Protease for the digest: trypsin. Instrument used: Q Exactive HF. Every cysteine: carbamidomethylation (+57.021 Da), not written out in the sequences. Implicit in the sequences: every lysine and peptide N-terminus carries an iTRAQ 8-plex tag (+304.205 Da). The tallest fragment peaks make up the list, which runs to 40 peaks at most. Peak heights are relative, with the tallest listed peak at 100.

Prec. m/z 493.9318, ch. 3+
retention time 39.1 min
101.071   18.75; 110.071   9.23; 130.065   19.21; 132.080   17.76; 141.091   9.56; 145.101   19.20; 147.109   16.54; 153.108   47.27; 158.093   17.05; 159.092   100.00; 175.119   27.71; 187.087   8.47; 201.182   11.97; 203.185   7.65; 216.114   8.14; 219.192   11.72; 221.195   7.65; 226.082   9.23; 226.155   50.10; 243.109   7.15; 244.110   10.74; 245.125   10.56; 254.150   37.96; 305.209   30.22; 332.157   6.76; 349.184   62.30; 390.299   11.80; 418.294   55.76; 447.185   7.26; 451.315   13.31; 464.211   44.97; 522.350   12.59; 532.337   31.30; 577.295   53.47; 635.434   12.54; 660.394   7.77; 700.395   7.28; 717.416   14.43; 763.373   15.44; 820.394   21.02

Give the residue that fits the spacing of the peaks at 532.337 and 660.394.
The interval measures 128.057 and matches glutamine (Q), residue mass 128.059.

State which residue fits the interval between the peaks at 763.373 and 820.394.
Observed 57.021, residue mass 57.021, matched to glycine (G).

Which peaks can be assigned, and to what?
101.071: immonium Q, 158.093: y1-NH3, 159.092: immonium W, 175.119: y1, 216.114: internal GW-CO, 243.109: internal NQ, 244.110: internal GW, 245.125: y2-NH3, 332.157: y3-NH3, 349.184: y3, 390.299: a1, 418.294: b1, 447.185: y4-NH3, 464.211: y4, 532.337: b2, 577.295: y5, 660.394: b3, 700.395: b4-NH3, 717.416: b4, 763.373: y6, 820.394: y7

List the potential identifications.
INQGWLDSSR (confidence 0.99)